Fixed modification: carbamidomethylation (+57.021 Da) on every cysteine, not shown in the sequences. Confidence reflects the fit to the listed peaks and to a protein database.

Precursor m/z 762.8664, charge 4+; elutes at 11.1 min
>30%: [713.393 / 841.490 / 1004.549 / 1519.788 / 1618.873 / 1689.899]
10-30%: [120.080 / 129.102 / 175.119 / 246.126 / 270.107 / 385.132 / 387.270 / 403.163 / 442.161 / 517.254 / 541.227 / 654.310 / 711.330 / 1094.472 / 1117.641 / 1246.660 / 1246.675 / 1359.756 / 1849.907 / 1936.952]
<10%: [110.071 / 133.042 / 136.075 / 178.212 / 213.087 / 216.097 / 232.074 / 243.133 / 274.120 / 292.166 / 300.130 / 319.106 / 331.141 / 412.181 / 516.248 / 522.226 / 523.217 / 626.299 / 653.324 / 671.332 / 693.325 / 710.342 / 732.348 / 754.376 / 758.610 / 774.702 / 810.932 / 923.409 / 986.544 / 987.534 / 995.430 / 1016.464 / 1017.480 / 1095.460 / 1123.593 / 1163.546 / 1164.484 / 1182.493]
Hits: {"QGDKEIGPDGDSCAVCIELYKPNDLVR": "99%"}
Formula: C128H206N36O46S2; Theoretical neutral mass: 3047.4328 Da; Matched intensity: 81%; Measured neutral mass: 3047.436 Da; Residues the ladder does not order: Q1-I6, G7-D11, P22-D24, L25-V26
Peak labels: 175.12 y1; 387.27 y3; 713.39 y6; 841.49 y7; 1004.55 y8; 1117.64 y9; 1246.68 y10; 1359.76 y11; 1519.79 y12; 1618.87 y13; 1689.90 y14; 1849.91 y15; 1936.95 y16; 671.33 b6; 986.54 y8-H2O; 987.53 y8-NH3; 1017.48 y17-H2O++; 412.18 b4-NH3; 541.23 b5-NH3; 653.32 b6-H2O; 654.31 b6-NH3; 710.34 b7-H2O; 711.33 b7-NH3; 923.41 b9-NH3; 1094.47 b11-H2O; 1095.46 b11-NH3; 1182.49 b12-NH3; 758.61 precursor-NH3++++; 213.09 int PD; 232.07 int CA; 243.13 int EI; 246.13 int CI-CO; 270.11 int GPD; 274.12 int CI; 292.17 int YK; 319.11 int SCA; 331.14 int CAV; 385.13 int PDGD; 403.16 int CIE; 516.25 int CIEL; 133.04 imm. C(cam); 136.08 imm. Y

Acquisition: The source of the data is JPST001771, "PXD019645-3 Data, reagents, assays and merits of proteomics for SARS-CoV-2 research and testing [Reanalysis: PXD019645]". Recorded for this sample: material: cells. Enzyme: trypsin. Recorded on Orbitrap Fusion Lumos.